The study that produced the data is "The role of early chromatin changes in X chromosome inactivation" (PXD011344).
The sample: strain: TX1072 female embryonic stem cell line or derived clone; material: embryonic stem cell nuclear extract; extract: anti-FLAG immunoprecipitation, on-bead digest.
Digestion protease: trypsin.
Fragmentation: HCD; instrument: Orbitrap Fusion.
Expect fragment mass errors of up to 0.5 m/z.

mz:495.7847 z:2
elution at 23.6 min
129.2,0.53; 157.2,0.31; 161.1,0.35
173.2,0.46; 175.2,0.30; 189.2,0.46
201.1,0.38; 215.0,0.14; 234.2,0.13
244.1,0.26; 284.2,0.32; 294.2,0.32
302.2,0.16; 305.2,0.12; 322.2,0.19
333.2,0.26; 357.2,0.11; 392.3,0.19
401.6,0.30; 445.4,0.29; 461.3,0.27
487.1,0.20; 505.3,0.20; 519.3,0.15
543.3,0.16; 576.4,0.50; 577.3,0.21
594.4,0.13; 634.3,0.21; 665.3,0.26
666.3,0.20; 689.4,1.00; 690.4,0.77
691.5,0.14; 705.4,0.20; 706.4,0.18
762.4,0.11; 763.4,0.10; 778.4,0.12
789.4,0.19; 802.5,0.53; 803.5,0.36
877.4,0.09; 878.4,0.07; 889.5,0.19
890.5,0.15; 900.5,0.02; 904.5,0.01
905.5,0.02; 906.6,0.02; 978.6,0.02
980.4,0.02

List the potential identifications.
TSIIDKWK
P(correct): 0.99

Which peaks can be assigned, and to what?
y1-H2O	129.2
a2	161.1
b2	189.2
b3-H2O	284.2
b3	302.2
y2	333.2
y7²⁺	445.4
y3	461.3
parent-H2O²⁺	487.1
y4	576.4
y4+i	577.3
y5	689.4
y6	802.5
y7	889.5

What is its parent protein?
Unconventional myosin-X (Myo10, F8VQB6), residues 1926 to 1933.

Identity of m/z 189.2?
At m/z 189.2: b2, corresponding to the first 2 residues (TS), charge 1+.

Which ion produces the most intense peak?
It is y5 at m/z 689.4: the last 5 residues (IDKWK), charge 1+.

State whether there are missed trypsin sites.
1 in total, after K6.